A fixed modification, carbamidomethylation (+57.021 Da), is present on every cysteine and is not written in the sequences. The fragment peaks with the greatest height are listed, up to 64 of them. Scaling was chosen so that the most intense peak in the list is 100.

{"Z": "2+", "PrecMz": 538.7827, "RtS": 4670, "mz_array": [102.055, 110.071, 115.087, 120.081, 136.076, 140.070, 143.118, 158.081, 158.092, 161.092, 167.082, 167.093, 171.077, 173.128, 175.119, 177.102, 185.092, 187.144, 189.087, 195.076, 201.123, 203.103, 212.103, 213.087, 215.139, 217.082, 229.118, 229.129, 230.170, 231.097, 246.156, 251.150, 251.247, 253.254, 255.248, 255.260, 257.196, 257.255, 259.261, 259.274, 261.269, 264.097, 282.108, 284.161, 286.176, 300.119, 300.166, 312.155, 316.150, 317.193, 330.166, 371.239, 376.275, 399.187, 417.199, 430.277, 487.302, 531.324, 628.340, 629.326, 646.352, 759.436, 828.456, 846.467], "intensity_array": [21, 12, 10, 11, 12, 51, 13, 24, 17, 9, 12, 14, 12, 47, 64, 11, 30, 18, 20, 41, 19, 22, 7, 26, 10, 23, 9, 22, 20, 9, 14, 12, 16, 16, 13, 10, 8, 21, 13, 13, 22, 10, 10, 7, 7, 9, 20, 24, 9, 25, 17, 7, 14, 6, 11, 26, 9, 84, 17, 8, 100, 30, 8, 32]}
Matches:
1) ETSLDTLAAR (confidence 99%)
PTMs: none | Monoisotopic mass: 1075.5510 Da | Precursor error: -0.1 ppm | Matched intensity: 63% | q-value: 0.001 | Protein match: Uncharacterized protein (MGAL_10B092265B, A0A8B6EPN5) | Precursor neutral mass: 1075.551 Da | Residues whose order the peaks leave open: E1-T2
Annotated peaks: a1 (102.055) | y1-NH3 (158.092) | internal TS-CO (161.092) | internal TS-H2O (171.077) | internal SL-CO (173.128) | y1 (175.119) | internal TL-CO (187.144) | internal TS (189.087) | internal SL (201.123) | a2 (203.103) | b2-H2O (213.087) | internal TL (215.139) | internal DT (217.082) | internal LD (229.118) | y2-NH3 (229.129) | b2 (231.097) | y2 (246.156) | internal TLA (286.176) | b3-H2O (300.119) | y3-NH3 (300.166) | internal LDT-H2O (312.155) | internal SLD (316.150) | y3 (317.193) | internal LDT (330.166) | internal TSLD (417.199) | y4 (430.277) | y5 (531.324) | y6-H2O (628.340) | y6-NH3 (629.326) | y6 (646.352) | y7 (759.436) | y8-H2O (828.456) | y8 (846.467)

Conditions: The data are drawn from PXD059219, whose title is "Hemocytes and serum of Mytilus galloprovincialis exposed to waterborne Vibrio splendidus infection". This one is from Mytilus galloprovincialis. Sample conditions: run type: fraction series; material: hemocytes; tmt mix: 5 control and 5 Vibrio splendidus infected pools; fraction: high pH fraction 1. Protein cleavage by trypsin. MS/MS acquired on LTQ Orbitrap Elite.